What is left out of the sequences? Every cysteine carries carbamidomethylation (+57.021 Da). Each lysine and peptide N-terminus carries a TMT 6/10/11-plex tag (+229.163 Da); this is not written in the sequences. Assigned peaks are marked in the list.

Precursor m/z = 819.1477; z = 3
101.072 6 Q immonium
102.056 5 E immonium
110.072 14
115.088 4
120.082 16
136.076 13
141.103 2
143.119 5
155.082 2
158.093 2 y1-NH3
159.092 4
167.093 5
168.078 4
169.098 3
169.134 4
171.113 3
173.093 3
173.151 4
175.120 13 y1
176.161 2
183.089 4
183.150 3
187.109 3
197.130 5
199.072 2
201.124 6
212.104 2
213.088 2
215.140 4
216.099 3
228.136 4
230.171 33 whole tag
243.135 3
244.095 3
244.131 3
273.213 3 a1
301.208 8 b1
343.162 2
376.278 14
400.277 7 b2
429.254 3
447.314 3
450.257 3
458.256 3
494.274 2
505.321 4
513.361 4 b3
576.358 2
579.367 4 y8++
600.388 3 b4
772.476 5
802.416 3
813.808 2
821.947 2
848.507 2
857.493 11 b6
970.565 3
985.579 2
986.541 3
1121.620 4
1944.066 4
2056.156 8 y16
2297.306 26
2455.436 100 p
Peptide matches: {"AVLSQELQAEEAKLQALR": "90%"}
Molecular formula: C102[13C]8H189N27[15N]2O33
Theoretical neutral mass: 2454.4212 Da
Explained intensity: 48%
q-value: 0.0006
Organism: Cupriavidus necator
Observed mass: 2454.421 Da
Residues whose order the peaks leave open: Q5-E6, L7-E10, E11-L17

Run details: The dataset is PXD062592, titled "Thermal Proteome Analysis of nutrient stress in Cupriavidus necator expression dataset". Taxonomy: Cupriavidus necator H16. Recorded for this sample: strain: H16; material: cells. Digestion was done with trypsin. Acquisition was done on Q Exactive. Processing: isotope clusters collapsed and converted to charge 1; other peaks left as measured.